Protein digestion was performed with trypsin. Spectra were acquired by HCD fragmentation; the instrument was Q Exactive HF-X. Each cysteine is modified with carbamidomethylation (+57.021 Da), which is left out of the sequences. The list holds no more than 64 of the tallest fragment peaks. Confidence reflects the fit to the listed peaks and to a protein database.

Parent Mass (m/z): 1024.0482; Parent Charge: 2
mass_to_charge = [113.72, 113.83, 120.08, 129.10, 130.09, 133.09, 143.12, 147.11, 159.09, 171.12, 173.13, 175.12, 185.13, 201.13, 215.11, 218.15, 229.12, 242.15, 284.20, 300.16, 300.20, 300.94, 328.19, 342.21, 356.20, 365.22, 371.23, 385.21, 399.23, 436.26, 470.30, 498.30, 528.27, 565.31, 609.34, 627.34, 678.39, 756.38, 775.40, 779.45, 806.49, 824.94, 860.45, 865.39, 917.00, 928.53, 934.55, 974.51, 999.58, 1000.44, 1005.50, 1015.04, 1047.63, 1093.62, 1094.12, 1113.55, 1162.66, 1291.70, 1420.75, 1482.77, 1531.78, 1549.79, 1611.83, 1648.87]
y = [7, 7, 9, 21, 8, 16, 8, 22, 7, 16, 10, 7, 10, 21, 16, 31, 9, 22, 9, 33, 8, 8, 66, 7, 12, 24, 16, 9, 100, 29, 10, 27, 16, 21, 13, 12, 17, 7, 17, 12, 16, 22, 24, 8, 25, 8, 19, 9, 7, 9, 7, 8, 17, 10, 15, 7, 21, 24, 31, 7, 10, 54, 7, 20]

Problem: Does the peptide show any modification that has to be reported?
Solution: No, there is none to report.

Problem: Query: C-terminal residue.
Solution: Lysine, symbol K.

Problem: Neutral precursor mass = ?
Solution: 2046.082 Da, found by subtracting 1.00728 from the m/z and multiplying the difference by 2.

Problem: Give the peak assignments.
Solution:
m/z 147.11: y(1)
m/z 218.15: y(2)
m/z 365.22: y(3)
m/z 436.26: y(4)
m/z 565.31: y(5)
m/z 678.39: y(6)
m/z 806.49: y(7)
m/z 934.55: y(8)
m/z 1047.63: y(9)
m/z 1162.66: y(10)
m/z 1291.70: y(11)
m/z 1420.75: y(12)
m/z 1549.79: y(13)
m/z 775.40: y(13) 2+
m/z 1648.87: y(14)
m/z 824.94: y(14) 2+
m/z 860.45: y(15) 2+
m/z 917.00: y(16) 2+
m/z 974.51: y(17) 2+
m/z 215.11: b(2)
m/z 328.19: b(3)
m/z 399.23: b(4)
m/z 498.30: b(5)
m/z 627.34: b(6)
m/z 756.38: b(7)
m/z 1113.55: b(10)
m/z 1611.83: b(14)
m/z 129.10: y(1)-H2O
m/z 130.09: y(1)-NH3
m/z 201.13: y(2)-NH3
m/z 1531.78: y(13)-H2O
m/z 300.20: a(3)
m/z 371.23: a(4)
m/z 470.30: a(5)
m/z 1015.04: precursor-H2O 2+
m/z 143.12: internal-AV-CO
m/z 171.12: internal-AV
m/z 185.13: internal-LA
m/z 229.12: internal-DL
m/z 242.15: internal-IQ
m/z 284.20: internal-LAV
m/z 300.16: internal-DLA
m/z 120.08: imm(F)

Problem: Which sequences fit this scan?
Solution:
* VDLAVEEEDIQKLEAFAK: near certain, 99%